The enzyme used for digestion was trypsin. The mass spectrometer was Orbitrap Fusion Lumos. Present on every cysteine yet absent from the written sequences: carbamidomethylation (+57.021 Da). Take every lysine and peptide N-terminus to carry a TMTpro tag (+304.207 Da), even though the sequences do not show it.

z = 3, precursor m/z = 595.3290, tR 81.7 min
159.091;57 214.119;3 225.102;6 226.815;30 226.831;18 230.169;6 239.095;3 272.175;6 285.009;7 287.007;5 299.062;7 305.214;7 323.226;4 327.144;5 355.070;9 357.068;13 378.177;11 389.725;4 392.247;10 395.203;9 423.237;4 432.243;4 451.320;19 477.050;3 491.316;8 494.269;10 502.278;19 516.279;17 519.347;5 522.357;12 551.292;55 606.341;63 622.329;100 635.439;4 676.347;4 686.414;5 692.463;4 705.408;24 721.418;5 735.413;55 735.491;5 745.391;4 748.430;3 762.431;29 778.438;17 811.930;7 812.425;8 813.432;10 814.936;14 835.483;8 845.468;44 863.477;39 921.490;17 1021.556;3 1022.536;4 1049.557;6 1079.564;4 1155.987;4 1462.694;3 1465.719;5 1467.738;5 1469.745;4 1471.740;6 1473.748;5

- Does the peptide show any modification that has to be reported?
  No, there is none to report.

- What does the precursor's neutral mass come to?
  Applying (m/z − 1.00728) × 3 yields 1782.965 Da.

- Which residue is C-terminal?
  Arginine, R.

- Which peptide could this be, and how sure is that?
  SVDVGTWIAGVGYR (very high)

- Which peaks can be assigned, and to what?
  - 622.329: y(6)
- 606.341: b(3)
- 159.091: imm. W
- 551.292: y(5)
- 735.413: y(7)
- 845.468: b(6)-18
- 863.477: b(6)
- 762.431: b(5)
- 705.408: b(4)
- 921.490: y(8)
- 378.177: y(3)-17
- 494.269: y(4)
- 392.247: b(1)
- 395.203: y(3)
- 835.483: a(6)
- 491.316: b(2)
- 305.214: tag ion
- 1049.557: b(7)
- 1079.564: y(10)
- 1022.536: y(9)
- 214.119: int(GVG)
- 1021.556: a(7)

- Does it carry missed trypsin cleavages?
  Zero missed sites.

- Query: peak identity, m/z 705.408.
  The peak at m/z 705.408 comes from b(4), that is, the first 4 residues (SVDV), charge 1+.